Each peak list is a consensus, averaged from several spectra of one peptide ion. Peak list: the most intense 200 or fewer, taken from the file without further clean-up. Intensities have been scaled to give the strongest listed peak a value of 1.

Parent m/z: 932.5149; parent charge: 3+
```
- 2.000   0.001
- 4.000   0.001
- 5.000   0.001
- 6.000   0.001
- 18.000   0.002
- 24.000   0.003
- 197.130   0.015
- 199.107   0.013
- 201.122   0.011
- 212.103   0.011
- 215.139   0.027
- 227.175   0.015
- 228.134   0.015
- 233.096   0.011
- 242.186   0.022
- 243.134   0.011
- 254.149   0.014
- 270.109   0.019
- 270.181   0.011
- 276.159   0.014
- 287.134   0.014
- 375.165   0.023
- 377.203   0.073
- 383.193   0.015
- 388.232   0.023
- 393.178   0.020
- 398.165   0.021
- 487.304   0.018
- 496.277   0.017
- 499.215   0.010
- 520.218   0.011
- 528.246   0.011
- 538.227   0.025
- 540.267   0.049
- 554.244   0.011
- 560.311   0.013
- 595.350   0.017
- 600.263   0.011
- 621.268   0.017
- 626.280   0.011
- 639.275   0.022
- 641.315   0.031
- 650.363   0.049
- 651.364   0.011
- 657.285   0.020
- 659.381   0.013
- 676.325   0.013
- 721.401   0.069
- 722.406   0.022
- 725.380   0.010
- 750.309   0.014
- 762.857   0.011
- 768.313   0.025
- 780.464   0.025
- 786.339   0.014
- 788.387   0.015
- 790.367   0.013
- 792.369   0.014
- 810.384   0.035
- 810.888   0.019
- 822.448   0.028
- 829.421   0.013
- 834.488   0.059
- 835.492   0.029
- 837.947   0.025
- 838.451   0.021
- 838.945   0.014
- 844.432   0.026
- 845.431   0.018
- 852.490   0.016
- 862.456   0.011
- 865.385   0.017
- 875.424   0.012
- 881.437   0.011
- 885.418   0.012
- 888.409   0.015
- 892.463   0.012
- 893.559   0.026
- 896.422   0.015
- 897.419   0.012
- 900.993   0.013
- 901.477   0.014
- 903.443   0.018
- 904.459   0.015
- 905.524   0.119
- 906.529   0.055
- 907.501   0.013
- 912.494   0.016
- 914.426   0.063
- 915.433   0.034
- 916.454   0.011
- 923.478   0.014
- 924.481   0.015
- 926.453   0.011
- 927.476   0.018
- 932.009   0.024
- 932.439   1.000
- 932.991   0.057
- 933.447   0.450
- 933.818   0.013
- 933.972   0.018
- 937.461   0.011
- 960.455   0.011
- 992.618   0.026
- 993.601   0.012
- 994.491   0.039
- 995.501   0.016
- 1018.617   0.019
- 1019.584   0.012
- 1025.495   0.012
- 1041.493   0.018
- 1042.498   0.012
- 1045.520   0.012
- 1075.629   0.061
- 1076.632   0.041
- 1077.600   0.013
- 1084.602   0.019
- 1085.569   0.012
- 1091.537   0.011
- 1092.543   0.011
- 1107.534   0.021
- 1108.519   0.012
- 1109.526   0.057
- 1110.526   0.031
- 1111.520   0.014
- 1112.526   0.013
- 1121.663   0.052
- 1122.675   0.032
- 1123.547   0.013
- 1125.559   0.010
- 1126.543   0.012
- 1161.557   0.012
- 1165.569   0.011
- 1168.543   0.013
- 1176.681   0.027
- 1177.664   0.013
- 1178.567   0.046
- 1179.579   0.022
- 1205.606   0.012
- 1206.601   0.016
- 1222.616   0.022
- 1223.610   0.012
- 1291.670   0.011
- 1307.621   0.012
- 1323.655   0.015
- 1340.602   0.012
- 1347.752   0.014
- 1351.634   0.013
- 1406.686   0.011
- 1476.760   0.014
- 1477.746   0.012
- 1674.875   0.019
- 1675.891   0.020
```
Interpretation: GVLKPGVELVEPTS[Acetyl]GNTGIALAYVAAAR, 0.99
Mods: acetylation on S14
Molecular formula: C125H207N33O39
Calculated mass: 2794.5229 Da
Bonds covered: 15 of 27
Source protein: Cysteine synthase A (cysK, P0ABK5)
Position in protein: 57-84
Protein's organism: Escherichia coli
Residues whose order the peaks leave open: G1-L3, K4-E8, P12-S14, G15-N16, A25-R28
Peak labels: y4 = 388.232 | y5 = 487.304 | y6 = 650.363 | y7 = 721.401 | y8 = 834.488 | y9 = 905.524 | y10 = 1018.617 | y11 = 1075.629 | y12 = 1176.681 | y14 = 1347.752 | y17 = 1674.875 | y17++ = 837.947 | b3 = 270.181 | b8 = 780.464 | b9 = 893.559 | b10 = 992.618 | b11 = 1121.663 | a3 = 242.186 | int(PGV) = 254.149 | int(PGVE) = 383.193 | int(PGVEL) = 496.277 | int(PTS[Acetyl]GN) = 499.215 | int(PGVELV) = 595.350 | int(PTS[Acetyl]GNT) = 600.263 | y6 M+1 = 651.364 | y7 M+1 = 722.406 | y8 M+1 = 835.492 | y17++ M+1 = 838.451 | y17++ M+2 = 838.945 | y9 M+1 = 906.529 | y11 M+1 = 1076.632 | b11 M+1 = 1122.675 | y17 M+1 = 1675.891

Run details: organism=Escherichia coli. MS2 fragmentation method: HCD.